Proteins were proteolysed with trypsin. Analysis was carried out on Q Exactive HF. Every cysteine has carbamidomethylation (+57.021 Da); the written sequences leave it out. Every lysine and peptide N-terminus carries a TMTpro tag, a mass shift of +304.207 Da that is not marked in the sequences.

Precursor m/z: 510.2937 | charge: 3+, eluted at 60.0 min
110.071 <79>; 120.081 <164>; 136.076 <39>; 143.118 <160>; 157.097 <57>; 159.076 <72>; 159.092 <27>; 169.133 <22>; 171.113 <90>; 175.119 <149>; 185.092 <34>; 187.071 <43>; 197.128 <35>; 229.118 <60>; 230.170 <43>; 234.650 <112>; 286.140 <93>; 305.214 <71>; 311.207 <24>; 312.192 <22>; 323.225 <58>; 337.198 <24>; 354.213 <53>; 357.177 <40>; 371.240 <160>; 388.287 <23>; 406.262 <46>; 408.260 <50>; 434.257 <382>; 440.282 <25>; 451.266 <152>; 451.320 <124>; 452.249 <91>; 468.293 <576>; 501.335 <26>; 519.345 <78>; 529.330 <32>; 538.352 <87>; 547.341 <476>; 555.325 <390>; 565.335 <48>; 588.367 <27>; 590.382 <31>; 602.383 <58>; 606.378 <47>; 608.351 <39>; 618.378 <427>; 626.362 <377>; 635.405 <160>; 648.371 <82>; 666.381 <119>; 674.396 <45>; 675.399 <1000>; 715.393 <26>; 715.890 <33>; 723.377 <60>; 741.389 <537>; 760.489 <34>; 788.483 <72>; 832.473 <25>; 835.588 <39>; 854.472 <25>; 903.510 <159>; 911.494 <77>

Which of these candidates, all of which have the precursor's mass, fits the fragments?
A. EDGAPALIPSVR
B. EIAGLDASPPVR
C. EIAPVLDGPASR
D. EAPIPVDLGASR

EIAGLDASPPVR, listed as B. Matched b and y ions: 2 for A, 15 for B, 5 for C and 2 for D.

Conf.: 99%
Peak identities:
143.12	internal GL-CO
157.10	internal SP-CO
159.08	internal AS
169.13	internal PV-CO
171.11	internal GL
175.12	y1
185.09	internal SP
187.07	internal DA
197.13	internal PV
229.12	internal LD
234.65	y4^2
286.14	internal GLD
305.21	cleaved tag
354.21	y3-NH3
357.18	internal AGLD
371.24	y3
406.26	a1
434.26	b1
451.27	y4-NH3
468.29	y4
519.35	a2
529.33	b2-H2O
547.34	b2
555.33	y5
590.38	a3
608.35	y6-H2O
618.38	b3
626.36	y6
675.40	b4
723.38	y7-H2O
741.39	y7
760.49	a5
788.48	b5
854.47	y8
903.51	b6
911.49	y9